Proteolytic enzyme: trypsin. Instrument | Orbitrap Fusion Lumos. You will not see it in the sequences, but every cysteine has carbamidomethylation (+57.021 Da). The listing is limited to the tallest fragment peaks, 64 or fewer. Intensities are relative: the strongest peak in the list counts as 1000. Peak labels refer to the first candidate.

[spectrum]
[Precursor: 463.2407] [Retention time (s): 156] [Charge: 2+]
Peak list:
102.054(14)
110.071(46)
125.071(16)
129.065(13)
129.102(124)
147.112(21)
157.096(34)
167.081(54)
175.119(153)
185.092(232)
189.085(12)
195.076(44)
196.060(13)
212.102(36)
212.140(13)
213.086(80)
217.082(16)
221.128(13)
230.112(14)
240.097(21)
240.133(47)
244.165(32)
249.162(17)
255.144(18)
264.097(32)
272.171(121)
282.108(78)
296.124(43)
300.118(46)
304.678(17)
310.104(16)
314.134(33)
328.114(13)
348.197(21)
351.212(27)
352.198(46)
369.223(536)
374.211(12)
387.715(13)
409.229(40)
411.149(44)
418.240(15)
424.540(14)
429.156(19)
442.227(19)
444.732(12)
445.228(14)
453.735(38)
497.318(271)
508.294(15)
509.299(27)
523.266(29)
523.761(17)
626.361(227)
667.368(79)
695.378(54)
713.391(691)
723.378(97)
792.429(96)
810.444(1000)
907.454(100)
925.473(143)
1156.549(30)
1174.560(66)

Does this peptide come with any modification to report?
No reportable modification.

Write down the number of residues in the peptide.
8 residues in total.

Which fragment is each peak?
175.12 y1
272.17 y2
369.22 y3
497.32 y4
249.16 y4++
626.36 y5
713.39 y6
810.44 y7
213.09 b2
300.12 b3
429.16 b4
255.14 y2-NH3
351.21 y3-H2O
352.20 y3-NH3
304.68 y5-H2O++
695.38 y6-H2O
348.20 y6-H2O++
792.43 y7-H2O
195.08 b2-H2O
282.11 b3-H2O
411.15 b4-H2O
185.09 a2
925.47 parent
189.09 internal SE-CO
217.08 internal SE
296.12 internal PSE-H2O
314.13 internal PSE
442.23 internal PSEK
102.05 Imm-E

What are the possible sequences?
1. DPSEKPPR, 99%

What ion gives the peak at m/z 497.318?
You are looking at y4 at m/z 497.318, which corresponds to the last 4 residues (KPPR), charge 1+.

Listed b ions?
b2, b3 and b4.

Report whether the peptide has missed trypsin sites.
Count: 0.